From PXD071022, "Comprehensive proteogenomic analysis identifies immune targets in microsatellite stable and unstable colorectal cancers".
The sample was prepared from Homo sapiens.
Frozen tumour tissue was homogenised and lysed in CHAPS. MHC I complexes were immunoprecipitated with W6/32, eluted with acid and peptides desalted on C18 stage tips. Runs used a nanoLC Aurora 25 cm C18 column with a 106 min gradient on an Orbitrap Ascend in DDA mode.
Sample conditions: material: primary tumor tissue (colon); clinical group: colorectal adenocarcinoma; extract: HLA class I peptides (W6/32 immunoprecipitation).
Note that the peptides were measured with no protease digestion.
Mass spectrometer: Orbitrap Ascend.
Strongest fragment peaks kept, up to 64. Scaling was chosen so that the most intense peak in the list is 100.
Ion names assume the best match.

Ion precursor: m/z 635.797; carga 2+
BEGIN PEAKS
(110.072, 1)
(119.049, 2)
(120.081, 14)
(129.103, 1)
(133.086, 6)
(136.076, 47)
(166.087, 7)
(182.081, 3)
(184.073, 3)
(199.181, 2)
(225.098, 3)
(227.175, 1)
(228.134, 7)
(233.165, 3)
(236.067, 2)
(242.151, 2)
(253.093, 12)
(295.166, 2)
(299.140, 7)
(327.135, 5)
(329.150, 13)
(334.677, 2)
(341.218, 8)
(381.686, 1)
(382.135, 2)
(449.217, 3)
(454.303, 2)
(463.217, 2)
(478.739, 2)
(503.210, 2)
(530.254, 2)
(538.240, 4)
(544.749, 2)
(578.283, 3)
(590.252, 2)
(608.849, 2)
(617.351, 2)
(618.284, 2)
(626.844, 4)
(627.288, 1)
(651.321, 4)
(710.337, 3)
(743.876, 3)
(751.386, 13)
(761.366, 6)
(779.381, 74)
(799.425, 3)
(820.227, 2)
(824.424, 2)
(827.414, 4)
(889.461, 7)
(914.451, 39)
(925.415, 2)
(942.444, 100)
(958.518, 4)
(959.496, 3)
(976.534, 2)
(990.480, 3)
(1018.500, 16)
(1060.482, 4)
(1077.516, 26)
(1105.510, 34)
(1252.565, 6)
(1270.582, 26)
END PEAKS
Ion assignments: 166.087: y1 +F, 329.150: y2 +Y, 889.461: y6, 1018.500: y7 +E, 578.283: y8++ +H, 253.093: b2 +DH, 382.135: b3 +E, 538.240: b4 +R, 651.321: b5 +L, 779.381: b6 +Q, 942.444: b7 +Y, 1105.510: b8 +Y, 761.366: b6-H2O, 925.415: b7-NH3, 463.217: b7-NH3++, 544.749: b8-NH3++, 225.098: a2, 751.386: a6, 914.451: a7, 1077.516: a8, 627.288: prec-NH3++, 1270.582: prec, 242.151: LQ internal, 299.140: YY-CO internal, 327.135: YY internal, 110.072: immonium H, 120.081: immonium F, 136.076: immonium Y
Interpretation: DHERLQYYF
How sure: confident
Also possible: -
Modifications: none
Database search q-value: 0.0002
Source protein: NBAS subunit of NRZ tethering complex (NBAS, A2RRP1)
Neutral mass: 1269.579 Da
Order not shown by the fragments: none